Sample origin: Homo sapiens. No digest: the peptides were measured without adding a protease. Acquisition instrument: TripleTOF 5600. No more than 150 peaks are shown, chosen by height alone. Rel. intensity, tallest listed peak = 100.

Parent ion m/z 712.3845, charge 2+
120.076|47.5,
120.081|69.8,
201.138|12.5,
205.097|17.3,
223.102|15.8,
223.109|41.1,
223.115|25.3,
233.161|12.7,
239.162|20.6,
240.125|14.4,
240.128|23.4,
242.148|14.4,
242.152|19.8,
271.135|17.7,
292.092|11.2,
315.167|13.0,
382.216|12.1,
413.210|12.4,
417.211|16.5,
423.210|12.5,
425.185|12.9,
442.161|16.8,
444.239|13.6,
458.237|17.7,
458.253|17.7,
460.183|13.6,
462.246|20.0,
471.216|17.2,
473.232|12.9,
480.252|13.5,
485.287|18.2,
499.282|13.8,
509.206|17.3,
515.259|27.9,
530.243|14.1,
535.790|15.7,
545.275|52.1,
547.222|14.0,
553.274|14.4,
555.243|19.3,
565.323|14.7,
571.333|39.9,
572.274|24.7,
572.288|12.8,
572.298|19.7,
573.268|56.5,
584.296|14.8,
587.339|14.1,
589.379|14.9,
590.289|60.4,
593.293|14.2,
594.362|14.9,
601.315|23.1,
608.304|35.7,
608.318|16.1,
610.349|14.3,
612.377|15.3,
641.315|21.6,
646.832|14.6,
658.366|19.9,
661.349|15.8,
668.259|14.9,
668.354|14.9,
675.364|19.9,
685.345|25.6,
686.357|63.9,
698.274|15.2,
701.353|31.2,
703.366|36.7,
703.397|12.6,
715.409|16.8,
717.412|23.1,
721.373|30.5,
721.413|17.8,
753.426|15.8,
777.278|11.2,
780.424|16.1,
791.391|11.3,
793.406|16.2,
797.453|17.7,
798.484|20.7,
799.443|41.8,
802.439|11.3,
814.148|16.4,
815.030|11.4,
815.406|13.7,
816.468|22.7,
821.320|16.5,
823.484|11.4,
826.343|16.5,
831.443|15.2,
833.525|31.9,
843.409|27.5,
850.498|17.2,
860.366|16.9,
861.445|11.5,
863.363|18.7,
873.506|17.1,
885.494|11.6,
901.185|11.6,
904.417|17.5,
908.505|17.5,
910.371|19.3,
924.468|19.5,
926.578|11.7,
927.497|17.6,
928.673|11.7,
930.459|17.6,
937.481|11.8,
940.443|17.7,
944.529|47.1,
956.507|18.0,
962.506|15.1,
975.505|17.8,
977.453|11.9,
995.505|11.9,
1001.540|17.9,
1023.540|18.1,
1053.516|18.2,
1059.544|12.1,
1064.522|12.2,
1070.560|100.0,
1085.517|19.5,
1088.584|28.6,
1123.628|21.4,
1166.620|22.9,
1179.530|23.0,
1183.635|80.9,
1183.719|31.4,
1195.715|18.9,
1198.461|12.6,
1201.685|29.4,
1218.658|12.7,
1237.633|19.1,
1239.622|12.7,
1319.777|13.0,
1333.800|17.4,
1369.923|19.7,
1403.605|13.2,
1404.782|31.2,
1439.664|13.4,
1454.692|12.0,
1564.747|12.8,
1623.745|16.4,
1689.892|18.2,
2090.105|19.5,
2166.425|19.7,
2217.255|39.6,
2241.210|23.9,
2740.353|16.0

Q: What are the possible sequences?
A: INSFGAILQGSLFG (near certain, 99%)

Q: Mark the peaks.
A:
223.109,y(2)+
423.210,y(4)+
480.252,y(5)+
608.304,y(6)+
721.373,y(7)+
962.506,y(10)+
315.167,b(3)+
462.246,b(4)+
590.289,b(6)+
703.366,b(7)+
816.468,b(8)+
944.529,b(9)+
1001.540,b(10)+
1088.584,b(11)+
1201.685,b(12)+
205.097,y(2)-H2O+
444.239,b(4)-H2O+
572.274,b(6)-H2O+
573.268,b(6)-NH3+
685.345,b(7)-H2O+
686.357,b(7)-NH3+
798.484,b(8)-H2O+
799.443,b(8)-NH3+
927.497,b(9)-NH3+
1070.560,b(11)-H2O+
1183.635,b(12)-H2O+
242.152,GAI internal
120.081,imm F